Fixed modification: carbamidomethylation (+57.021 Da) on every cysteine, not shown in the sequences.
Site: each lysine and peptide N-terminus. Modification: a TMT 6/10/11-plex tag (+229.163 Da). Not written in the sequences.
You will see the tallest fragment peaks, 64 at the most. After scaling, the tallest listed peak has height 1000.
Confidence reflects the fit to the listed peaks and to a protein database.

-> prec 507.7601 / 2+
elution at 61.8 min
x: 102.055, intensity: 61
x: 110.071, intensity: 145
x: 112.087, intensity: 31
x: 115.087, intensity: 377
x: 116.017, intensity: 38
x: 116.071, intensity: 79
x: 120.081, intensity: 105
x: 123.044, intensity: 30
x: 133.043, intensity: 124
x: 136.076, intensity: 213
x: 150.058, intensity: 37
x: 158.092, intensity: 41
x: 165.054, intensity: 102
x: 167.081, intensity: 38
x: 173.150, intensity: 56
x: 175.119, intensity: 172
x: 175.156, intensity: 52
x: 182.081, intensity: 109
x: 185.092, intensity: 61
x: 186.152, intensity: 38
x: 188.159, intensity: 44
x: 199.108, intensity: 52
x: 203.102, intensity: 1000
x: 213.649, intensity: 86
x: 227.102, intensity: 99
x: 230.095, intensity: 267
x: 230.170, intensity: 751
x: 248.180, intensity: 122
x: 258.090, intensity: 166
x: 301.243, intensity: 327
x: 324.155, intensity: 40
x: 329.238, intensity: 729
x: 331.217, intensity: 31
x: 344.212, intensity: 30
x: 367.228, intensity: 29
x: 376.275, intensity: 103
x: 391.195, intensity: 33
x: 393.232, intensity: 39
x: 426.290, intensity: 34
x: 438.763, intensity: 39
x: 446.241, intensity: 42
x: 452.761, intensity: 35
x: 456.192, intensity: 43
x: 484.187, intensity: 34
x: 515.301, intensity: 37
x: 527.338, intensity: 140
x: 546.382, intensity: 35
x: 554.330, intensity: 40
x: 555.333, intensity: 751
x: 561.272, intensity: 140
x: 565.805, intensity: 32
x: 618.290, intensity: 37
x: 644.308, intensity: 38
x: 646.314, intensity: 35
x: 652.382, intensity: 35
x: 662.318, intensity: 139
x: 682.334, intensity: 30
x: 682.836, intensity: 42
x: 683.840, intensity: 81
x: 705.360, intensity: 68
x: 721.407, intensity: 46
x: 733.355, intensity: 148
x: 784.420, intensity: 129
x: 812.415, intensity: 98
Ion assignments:
203.102	y2 +PS
329.238	b1 +V
426.290	b2 +P
555.333	b3 +E
652.382	b4 +P
812.415	b5 +C
185.092	y2-H2O
301.243	a1
527.338	a3
784.420	a5
324.155	internal PEP
484.187	internal PEPC
102.055	E immonium
133.043	C(cam) immonium
230.170	cleaved tag
Peptide call: VPEPCPS, 0.90
Calculated mass: 1013.5055 Da | Precursor error: +0.2 ppm | Share of listed intensity explained: 53% | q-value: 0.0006 | Protein: Uncharacterized protein (F7DIE1) | Residues: 56-62 | Precursor neutral mass: 1013.506 Da | Order taken from the database: P6-S7

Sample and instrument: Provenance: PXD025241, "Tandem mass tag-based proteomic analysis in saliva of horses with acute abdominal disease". This one is from Equus caballus. Conditions of this sample: material: saliva; mixed conditions: acute abdominal disease and healthy horses with pooled internal standard. Protein digestion was performed with trypsin. These spectra were measured on Q Exactive Plus.